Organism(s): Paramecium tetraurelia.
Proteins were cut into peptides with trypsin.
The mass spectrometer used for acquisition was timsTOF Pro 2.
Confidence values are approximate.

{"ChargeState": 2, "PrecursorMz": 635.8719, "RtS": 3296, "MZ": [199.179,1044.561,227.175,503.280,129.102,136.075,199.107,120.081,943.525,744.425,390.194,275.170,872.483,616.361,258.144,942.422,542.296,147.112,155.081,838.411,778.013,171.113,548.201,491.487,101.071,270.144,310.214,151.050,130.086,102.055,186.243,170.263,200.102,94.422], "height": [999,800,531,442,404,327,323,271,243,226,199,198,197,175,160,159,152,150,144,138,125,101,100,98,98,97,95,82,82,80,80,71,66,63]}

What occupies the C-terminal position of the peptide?
That is lysine (K).

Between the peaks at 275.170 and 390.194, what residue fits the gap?
gap=115.024; residue=aspartate (D); residue mass=115.027

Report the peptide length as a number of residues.
11 residues long.

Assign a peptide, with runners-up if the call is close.
LLTAQQILDQK
Confidence in the match: 99%

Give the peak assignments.
y1 147.112 | y2 275.170 | y3 390.194 | y4 503.280 | y5 616.361 | y6 744.425 | y7 872.483 | y8 943.525 | y9 1044.561 | b2 227.175 | y1-H2O 129.102 | y1-NH3 130.086 | y2-NH3 258.144 | b3-H2O 310.214 | a2 199.179 | internal-AQ 200.102 | imm. Q 101.071